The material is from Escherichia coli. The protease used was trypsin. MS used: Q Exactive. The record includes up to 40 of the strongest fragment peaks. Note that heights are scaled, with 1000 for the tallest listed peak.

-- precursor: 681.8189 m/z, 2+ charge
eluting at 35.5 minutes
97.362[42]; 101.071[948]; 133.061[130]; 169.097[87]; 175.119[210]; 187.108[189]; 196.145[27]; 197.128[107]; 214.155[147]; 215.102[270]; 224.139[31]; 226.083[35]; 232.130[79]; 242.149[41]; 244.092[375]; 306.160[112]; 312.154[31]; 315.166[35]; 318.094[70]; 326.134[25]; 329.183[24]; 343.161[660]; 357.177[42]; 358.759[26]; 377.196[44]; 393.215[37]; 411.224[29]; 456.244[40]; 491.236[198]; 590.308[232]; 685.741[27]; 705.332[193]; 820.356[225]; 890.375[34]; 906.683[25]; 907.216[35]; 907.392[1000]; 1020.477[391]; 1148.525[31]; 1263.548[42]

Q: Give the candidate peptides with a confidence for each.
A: VDQLSN(deam)DVNAMR - firm

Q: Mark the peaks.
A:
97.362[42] [none]; 101.071[948] [immonium Q]; 133.061[130] [none]; 169.097[87] [none]; 175.119[210] [y1+]; 187.108[189] [a2+]; 196.145[27] [none]; 197.128[107] [none]; 214.155[147] [int(QL-CO)]; 215.102[270] [b2+]; 224.139[31] [none]; 226.083[35] [none]; 232.130[79] [none]; 242.149[41] [int(QL)]; 244.092[375] [int(DQ)]; 306.160[112] [y2+]; 312.154[31] [none]; 315.166[35] [a3+]; 318.094[70] [int(SN(deam)D)]; 326.134[25] [b3-NH3+]; 329.183[24] [int(QLS)]; 343.161[660] [b3+]; 357.177[42] [int(DQL)]; 358.759[26] [none]; 377.196[44] [y3+]; 393.215[37] [none]; 411.224[29] [none]; 456.244[40] [b4+]; 491.236[198] [y4+]; 590.308[232] [y5+]; 685.741[27] [none]; 705.332[193] [y6+]; 820.356[225] [y7+]; 890.375[34] [y8-NH3+]; 906.683[25] [none]; 907.216[35] [none]; 907.392[1000] [y8+]; 1020.477[391] [y9+]; 1148.525[31] [y10+]; 1263.548[42] [y11+]

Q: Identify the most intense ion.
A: The peak at m/z 907.392 is the ion y8+, which here means the last 8 residues (SNDVNAMR), charge 1+.